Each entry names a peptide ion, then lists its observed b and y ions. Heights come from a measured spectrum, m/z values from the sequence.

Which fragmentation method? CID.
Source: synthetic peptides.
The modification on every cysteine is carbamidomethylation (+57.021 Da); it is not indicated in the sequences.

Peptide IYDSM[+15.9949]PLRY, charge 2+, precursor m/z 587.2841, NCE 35
{182.081, 3} [y1]
{277.155, 25} [b2]
{338.182, 25} [y2]
{348.181, 2} [y5++]
{392.182, 14} [b3]
{449.210, 2} [y7++]
{451.266, 3} [y3]
{479.214, 7} [b4]
{496.747, 47} [b8++]
{530.742, 14} [y8++]
{548.319, 100} [y4]
{626.249, 33} [b5]
{695.354, 13} [y5]
{782.387, 28} [y6]
{836.386, 11} [b7]
{897.413, 97} [y7]
{992.487, 6} [b8]
{1060.477, 11} [y8]

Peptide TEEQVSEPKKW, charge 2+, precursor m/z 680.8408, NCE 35
{205.097, 3} [y1]
{231.098, 16} [b2]
{333.192, 29} [y2]
{360.140, 13} [b3]
{387.711, 3} [y6++]
{437.245, 1} [y7++]
{461.287, 4} [y3]
{488.199, 19} [b4]
{501.274, 6} [y8++]
{558.340, 100} [y4]
{565.796, 50} [y9++]
{578.796, 9} [b10++]
{587.267, 36} [b5]
{630.317, 8} [y10++]
{687.382, 3} [y5]
{774.414, 76} [y6]
{803.342, 21} [b7]
{873.483, 34} [y7]
{1001.541, 16} [y8]
{1028.490, 4} [b9]
{1130.584, 15} [y9]
{1156.584, 20} [b10]

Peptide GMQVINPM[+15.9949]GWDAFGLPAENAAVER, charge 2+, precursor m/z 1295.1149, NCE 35
{403.230, 2} [y3]
{416.196, 2} [b4]
{529.280, 5} [b5]
{545.304, 2} [y5]
{643.323, 3} [b6]
{659.347, 3} [y6]
{788.390, 4} [y7]
{859.427, 3} [y8]
{887.411, 2} [b8]
{944.433, 2} [b9]
{956.480, 100} [y9]
{973.957, 11} [y18++]
{1030.978, 6} [y19++]
{1069.564, 8} [y10]
{1126.585, 26} [y11]
{1130.512, 11} [b10]
{1201.084, 3} [y22++]
{1245.539, 4} [b11]
{1273.654, 17} [y12]
{1316.576, 4} [b12]
{1344.691, 14} [y13]
{1459.718, 13} [y14]
{1463.645, 17} [b13]
{1520.666, 3} [b14]
{1633.750, 28} [b15]
{1645.797, 3} [y15]
{1702.818, 8} [y16]
{1801.840, 2} [b17]
{1930.883, 3} [b18]
{1946.906, 15} [y18]

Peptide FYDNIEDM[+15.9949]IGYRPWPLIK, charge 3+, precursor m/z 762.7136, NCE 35
{311.139, 4} [b2]
{426.166, 3} [b3]
{455.287, 1} [y7++]
{536.819, 2} [y8++]
{540.209, 2} [b4]
{565.329, 6} [y9++]
{621.872, 4} [y10++]
{653.293, 9} [b5]
{695.389, 8} [y11++]
{753.466, 13} [y6]
{817.424, 88} [y13++]
{873.966, 17} [y14++]
{897.362, 1} [b7]
{930.987, 23} [y15++]
{957.430, 1} [b15++]
{988.501, 100} [y16++]
{1070.033, 8} [y17++]

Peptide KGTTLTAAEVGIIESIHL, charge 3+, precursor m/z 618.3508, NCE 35
{251.155, 6} [b5++]
{269.161, 16} [y2]
{356.205, 10} [y6++]
{372.716, 3} [b8++]
{382.245, 16} [y3]
{412.747, 9} [y7++]
{437.237, 10} [b9++]
{441.258, 8} [y8++]
{469.277, 53} [y4]
{486.772, 32} [b10++]
{490.792, 12} [y9++]
{501.303, 6} [b5]
{515.282, 42} [b11++]
{555.314, 3} [y10++]
{571.824, 91} [b12++]
{590.832, 5} [y11++]
{598.320, 67} [y5]
{602.351, 4} [b6]
{628.366, 21} [b13++]
{673.388, 5} [b7]
{692.888, 88} [b14++]
{711.404, 80} [y6]
{736.404, 38} [b15++]
{744.425, 5} [b8]
{783.940, 40} [y15++]
{792.946, 8} [b16++]
{824.488, 16} [y7]
{834.464, 1} [y16++]
{861.475, 100} [b17++]
{862.975, 18} [y17++]
{873.468, 26} [b9]
{881.509, 34} [y8]
{972.536, 12} [b10]
{980.578, 2} [y9]
{1029.557, 36} [b11]
{1142.642, 13} [b12]

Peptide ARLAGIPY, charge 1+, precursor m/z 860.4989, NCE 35
{279.134, 24} [y2]
{341.230, 6} [b3]
{392.218, 13} [y3]
{412.267, 6} [b4]
{449.239, 2} [y4]
{469.288, 48} [b5]
{520.277, 16} [y5]
{582.372, 100} [b6]
{633.361, 2} [y6]
{679.425, 24} [b7]
{789.462, 5} [y7]

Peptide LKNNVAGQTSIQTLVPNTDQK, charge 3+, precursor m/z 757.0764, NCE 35
{242.186, 2} [b2]
{275.171, 3} [y2]
{285.174, 1} [b5++]
{303.148, 1} [y5++]
{349.203, 1} [b7++]
{351.674, 3} [y6++]
{356.229, 6} [b3]
{390.198, 2} [y3]
{401.209, 3} [y7++]
{413.233, 2} [b8++]
{457.751, 1} [y8++]
{463.756, 1} [b9++]
{470.272, 3} [b4]
{491.246, 3} [y4]
{507.272, 2} [b10++]
{508.275, 3} [y9++]
{563.814, 10} [b11++]
{569.341, 5} [b5]
{572.304, 6} [y10++]
{605.289, 3} [y5]
{627.844, 12} [b12++]
{628.846, 10} [y11++]
{640.378, 7} [b6]
{672.362, 5} [y12++]
{678.367, 11} [b13++]
{697.399, 4} [b7]
{702.342, 100} [y6]
{722.886, 7} [y13++]
{734.910, 29} [b14++]
{784.444, 44} [b15++]
{786.915, 1} [y14++]
{801.410, 39} [y7]
{815.426, 5} [y15++]
{825.458, 9} [b8]
{832.970, 3} [b16++]
{850.944, 12} [y16++]
{889.992, 4} [b17++]
{900.479, 5} [y17++]
{914.494, 13} [y8]
{926.505, 2} [b9]
{940.515, 10} [b18++]
{957.500, 3} [y18++]
{998.029, 18} [b19++]
{1013.537, 9} [b10]
{1014.521, 8} [y19++]
{1015.542, 16} [y9]
{1062.058, 3} [b20++]
{1078.569, 3} [y20++]
{1126.621, 9} [b11]
{1143.600, 5} [y10]
{1254.680, 3} [b12]
{1256.684, 1} [y11]
{1567.880, 1} [b15]